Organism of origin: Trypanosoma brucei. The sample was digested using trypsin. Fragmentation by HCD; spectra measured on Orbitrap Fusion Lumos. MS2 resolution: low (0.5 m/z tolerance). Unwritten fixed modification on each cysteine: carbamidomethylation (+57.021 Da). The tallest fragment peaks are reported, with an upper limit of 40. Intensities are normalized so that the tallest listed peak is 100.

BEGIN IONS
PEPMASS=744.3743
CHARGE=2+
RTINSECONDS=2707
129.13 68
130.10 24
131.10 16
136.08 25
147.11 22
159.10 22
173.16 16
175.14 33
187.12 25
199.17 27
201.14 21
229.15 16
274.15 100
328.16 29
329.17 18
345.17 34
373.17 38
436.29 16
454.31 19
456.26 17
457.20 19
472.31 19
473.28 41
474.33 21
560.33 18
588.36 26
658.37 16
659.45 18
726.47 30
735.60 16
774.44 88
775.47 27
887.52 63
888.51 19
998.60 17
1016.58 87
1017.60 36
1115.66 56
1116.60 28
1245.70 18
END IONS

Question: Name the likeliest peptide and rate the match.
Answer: TGDVVEIGEDNALR
Match probability: 99%

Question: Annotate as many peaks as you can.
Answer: 175.14 [y1]; 473.28 [y4]; 588.36 [y5]; 774.44 [y7]; 887.52 [y8]; 1016.58 [y9]; 1115.66 [y10]; 159.10 [b2]; 274.15 [b3]; 373.17 [b4]; 472.31 [b5]; 456.26 [y4-NH3]; 998.60 [y9-H2O]; 454.31 [b5-H2O]; 345.17 [a4]; 735.60 [prec-H2O²⁺]; 775.47 [y7+i]; 888.51 [y8+i]; 1017.60 [y9+i]; 1116.60 [y10+i]

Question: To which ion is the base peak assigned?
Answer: You are looking at b3 at m/z 274.15, which corresponds to the first 3 residues (TGD), charge 1+.

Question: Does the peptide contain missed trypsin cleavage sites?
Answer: There are none.

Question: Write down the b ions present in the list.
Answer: b2, b3, b4 and b5.